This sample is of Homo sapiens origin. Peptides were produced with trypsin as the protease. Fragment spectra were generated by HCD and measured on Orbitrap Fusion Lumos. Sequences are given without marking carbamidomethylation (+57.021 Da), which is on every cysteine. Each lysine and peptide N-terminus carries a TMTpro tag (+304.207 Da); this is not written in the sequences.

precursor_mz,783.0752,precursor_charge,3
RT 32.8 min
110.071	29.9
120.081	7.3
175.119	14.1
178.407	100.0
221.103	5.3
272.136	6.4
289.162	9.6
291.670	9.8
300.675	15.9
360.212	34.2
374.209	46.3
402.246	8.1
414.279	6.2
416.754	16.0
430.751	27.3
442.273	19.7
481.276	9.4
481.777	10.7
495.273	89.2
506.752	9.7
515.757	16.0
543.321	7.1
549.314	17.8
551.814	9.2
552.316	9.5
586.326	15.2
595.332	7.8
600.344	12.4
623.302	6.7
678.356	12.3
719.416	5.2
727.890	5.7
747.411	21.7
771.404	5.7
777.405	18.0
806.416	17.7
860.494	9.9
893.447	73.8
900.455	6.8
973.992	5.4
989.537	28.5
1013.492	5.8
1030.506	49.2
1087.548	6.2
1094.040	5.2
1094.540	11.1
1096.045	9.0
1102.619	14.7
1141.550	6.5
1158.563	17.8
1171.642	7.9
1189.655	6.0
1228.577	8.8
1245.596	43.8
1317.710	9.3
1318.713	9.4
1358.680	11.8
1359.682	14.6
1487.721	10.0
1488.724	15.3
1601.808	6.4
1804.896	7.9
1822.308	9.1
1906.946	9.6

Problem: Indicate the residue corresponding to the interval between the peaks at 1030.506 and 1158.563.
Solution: For a gap of 128.057, the match is glutamine (Q), with residue mass 128.059.

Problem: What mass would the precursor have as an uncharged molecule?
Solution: A neutral mass of 2346.204 Da follows from (m/z − 1.00728) × 3.

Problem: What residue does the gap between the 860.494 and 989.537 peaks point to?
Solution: The gap equals 129.043 and corresponds to glutamate (E), which has a residue mass of 129.043.

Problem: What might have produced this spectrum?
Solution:
1) HTGFLEISQHSQEFINR: 99%

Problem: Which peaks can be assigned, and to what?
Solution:
| m/z | ion |
|---|---|
| 175.119 | y1 |
| 289.162 | y2 |
| 402.246 | y3 |
| 549.314 | y4 |
| 678.356 | y5 |
| 806.416 | y6 |
| 893.447 | y7 |
| 1030.506 | y8 |
| 515.757 | y8(2+) |
| 1158.563 | y9 |
| 1245.596 | y10 |
| 623.302 | y10(2+) |
| 1358.680 | y11 |
| 1487.721 | y12 |
| 1804.896 | y15 |
| 442.273 | b1 |
| 543.321 | b2 |
| 600.344 | b3 |
| 300.675 | b3(2+) |
| 747.411 | b4 |
| 374.209 | b4(2+) |
| 860.494 | b5 |
| 430.751 | b5(2+) |
| 989.537 | b6 |
| 495.273 | b6(2+) |
| 1102.619 | b7 |
| 551.814 | b7(2+) |
| 1189.655 | b8 |
| 595.332 | b8(2+) |
| 1317.710 | b9 |
| 727.890 | b10(2+) |
| 771.404 | b11(2+) |
| 272.136 | y2-NH3 |
| 506.752 | y8-H2O(2+) |
| 1228.577 | y10-NH3 |
| 291.670 | b3-H2O(2+) |
| 1171.642 | b8-H2O |
| 586.326 | b8-H2O(2+) |
| 414.279 | a1 |
| 719.416 | a4 |
| 777.405 | parent-NH3(3+) |
| 110.071 | imm H |
| 120.081 | imm F |
| 552.316 | b7(2+) isotope |
| 1318.713 | b9 isotope |
| 1359.682 | y11 isotope |
| 1488.724 | y12 isotope |

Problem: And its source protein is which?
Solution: tRNA methyltransferase 10 homolog C (TRMT10C, Q7L0Y3), residues 381 to 397.

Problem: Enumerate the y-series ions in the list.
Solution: y1, y2, y3, y4, y5, y6, y7, y8, y9, y10, y11, y12 and y15.

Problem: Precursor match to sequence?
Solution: Error -0.2 ppm vs. calculated m/z 783.0753.